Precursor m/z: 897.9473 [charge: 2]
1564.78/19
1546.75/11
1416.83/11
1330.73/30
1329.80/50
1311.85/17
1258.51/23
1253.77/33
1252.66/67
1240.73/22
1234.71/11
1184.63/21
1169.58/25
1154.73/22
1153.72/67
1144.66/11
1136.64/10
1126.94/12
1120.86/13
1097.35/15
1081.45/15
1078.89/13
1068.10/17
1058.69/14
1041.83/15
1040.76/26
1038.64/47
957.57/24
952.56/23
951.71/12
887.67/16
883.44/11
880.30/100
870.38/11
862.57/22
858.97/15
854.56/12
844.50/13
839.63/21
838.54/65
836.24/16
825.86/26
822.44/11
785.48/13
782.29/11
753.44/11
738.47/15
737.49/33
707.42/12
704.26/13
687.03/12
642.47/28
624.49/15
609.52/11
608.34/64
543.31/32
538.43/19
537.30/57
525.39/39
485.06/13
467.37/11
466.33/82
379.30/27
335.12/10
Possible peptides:
1. DVNTLVDSLTEAASFGR (0.99)
Mods: none
Molecular formula: C76H123N21O29
Intensity explained: 63%
Backbone bonds with an ion: 10 of 16
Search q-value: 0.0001
Source protein: Tyrosine decarboxylase (Tb08.26E13.360, Q57X14)
Residues: 585-601
Taxon: Trypanosoma brucei
Precursor neutral mass: 1793.880 Da
Order not fixed by the main ion series: D1-L5, F15-R17
Assignments:
  466.33 y4
  1153.72 y11
  1252.66 y12
  838.54 y8
  608.34 y6
  537.30 y5
  1329.80 b13
  1038.64 y10
  525.39 b5-H2O
  737.49 y7
  1253.77 y12+i
  543.31 b5
  1330.73 b13+i
  642.47 b6
  379.30 y3
  1169.58 b11-H2O
  957.57 b9
  1240.73 b12-H2O
  1154.73 y11+i
  839.63 y8+i
  538.43 y5+i
  624.49 b6-H2O
  738.47 y7+i
  1058.69 b10
  844.50 b8
  951.71 y9
  609.52 y6+i
  1234.71 y12-H2O
  1546.75 b15-NH3
  1416.83 b14
  467.37 y4+i
  1136.64 y11-NH3

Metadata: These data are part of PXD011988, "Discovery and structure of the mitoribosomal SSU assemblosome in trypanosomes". The sample material stems from Trypanosoma brucei brucei TREU927. Sample details: strain: TREU927; material: affinity-purified mitoribosomal small subunit assembly intermediate. The sample was digested using trypsin. The mass spectrometer was LTQ Orbitrap Elite. Fragments were measured at unit resolution, so match them within 0.5 m/z.